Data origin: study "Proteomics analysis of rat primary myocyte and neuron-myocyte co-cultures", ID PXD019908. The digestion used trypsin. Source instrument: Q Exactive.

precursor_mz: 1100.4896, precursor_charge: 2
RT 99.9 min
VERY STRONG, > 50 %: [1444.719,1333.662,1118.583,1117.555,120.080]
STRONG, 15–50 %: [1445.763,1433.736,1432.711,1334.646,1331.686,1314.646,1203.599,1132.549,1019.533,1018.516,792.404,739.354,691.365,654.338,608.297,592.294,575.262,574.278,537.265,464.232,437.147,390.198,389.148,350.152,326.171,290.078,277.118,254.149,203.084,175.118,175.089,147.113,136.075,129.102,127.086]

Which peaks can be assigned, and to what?
* 1117.555 = y9
* 1333.662 = y11
* 120.080 = imm F
* 592.294 = y4
* 203.084 = b2
* 290.078 = EC[Carbamidomethyl] internal
* 464.232 = y3
* 277.118 = FE internal
* 792.404 = y6
* 389.148 = C[Carbamidomethyl]EV internal
* 129.102 = y1-H2O
* 147.113 = y1
* 175.089 = a2
* 691.365 = y5
* 575.262 = y4-NH3
* 574.278 = y4-H2O
* 350.152 = b3
* 437.147 = FEC[Carbamidomethyl] internal
* 326.171 = PDI internal
* 1432.711 = y12

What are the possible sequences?
- AMFEC[Carbamidomethyl]EVSEPDITVQWMK | almost certain, 99%

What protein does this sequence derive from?
Titin (Ttn, A0A8I5ZUN3), residues 2586 to 2603.

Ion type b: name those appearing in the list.
b2 and b3.

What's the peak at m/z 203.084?
The identity of the m/z 203.084 peak is b2: the first 2 residues (AM), charge 1+.

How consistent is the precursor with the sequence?
The m/z calculates to 1100.4916, so the error is -1.8 ppm.